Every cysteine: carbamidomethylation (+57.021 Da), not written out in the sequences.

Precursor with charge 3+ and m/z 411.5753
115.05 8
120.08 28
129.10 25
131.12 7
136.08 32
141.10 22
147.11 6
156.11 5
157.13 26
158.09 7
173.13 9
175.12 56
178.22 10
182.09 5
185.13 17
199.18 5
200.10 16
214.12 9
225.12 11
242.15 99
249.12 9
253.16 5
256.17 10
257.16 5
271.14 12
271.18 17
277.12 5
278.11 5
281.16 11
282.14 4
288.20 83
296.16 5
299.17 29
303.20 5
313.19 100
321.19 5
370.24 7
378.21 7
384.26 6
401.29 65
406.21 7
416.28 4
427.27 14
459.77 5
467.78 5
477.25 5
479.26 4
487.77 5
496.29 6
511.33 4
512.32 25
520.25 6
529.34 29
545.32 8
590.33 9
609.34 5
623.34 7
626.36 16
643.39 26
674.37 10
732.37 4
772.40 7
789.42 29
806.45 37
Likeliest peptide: LAK(gg)YNQLLR, 99%
Mods: a diglycine remnant of ubiquitin on K3
Monoisotopic mass: 1231.7037 Da
Bonds covered: 7 of 8
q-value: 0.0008
Taxon: Homo sapiens
Neutral mass: 1231.704 Da
Peaks accounted for:
ion	m/z
Imm-Y	136.08
a2	157.13
y1-NH3	158.09
y1	175.12
b2	185.13
int. QL	242.15
y2-NH3	271.18
int. YN	278.11
y2	288.20
int. K(gg)Y-CO	378.21
y3-NH3	384.26
y3	401.29
int. K(gg)Y	406.21
b3	427.27
int. AK(gg)Y	477.25
y4-H2O	511.33
y4-NH3	512.32
int. K(gg)YN	520.25
y4	529.34
b4	590.33
y5-NH3	626.36
y5	643.39
y6-NH3	789.42
y6	806.45

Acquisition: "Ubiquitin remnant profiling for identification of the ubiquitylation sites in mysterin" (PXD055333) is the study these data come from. Material from Homo sapiens was analysed. Sample conditions: strain: HEK293T; material: cells; genotype: mysterin RZ finger mutant (H4509A) overexpression; extract: K-ε-GG ubiquitin remnant peptide enrichment. Digestion enzyme: trypsin. The peptide ions were fragmented by HCD; the mass spectrometer was Orbitrap Fusion Lumos.